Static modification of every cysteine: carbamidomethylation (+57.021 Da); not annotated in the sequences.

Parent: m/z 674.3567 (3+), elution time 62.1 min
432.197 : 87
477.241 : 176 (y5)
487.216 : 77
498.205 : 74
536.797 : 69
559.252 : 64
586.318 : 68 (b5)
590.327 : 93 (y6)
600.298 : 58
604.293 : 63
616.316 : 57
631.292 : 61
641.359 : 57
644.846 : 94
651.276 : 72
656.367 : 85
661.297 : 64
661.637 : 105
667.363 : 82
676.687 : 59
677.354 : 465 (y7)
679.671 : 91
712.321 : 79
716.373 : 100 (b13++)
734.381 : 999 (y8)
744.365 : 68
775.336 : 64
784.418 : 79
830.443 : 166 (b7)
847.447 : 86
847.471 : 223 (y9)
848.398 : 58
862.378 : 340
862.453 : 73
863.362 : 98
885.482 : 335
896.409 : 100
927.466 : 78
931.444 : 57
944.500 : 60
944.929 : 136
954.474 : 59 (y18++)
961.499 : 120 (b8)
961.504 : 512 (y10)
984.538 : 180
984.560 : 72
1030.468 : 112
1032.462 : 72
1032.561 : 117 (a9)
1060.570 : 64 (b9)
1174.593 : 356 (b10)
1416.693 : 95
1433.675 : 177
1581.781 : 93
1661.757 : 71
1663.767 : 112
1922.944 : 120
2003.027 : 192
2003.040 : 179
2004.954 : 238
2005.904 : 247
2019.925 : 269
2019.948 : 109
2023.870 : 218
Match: LTKNEMLMVNIGSLSTGGR
ID confidence: confident, 99%
Mods: none; Formula: C84H149N25O28S2; Calculated mass: 2020.0445 Da; Explained intensity: 39%; Backbone bonds with an ion: 10 of 18

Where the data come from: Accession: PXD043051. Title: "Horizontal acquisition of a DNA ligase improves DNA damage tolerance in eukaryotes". The origin of the sample is Adineta vaga. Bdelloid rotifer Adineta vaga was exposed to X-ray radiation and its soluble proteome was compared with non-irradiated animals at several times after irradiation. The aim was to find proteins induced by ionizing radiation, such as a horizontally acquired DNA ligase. The protease here was trypsin. Note that the instrument was timsTOF Pro.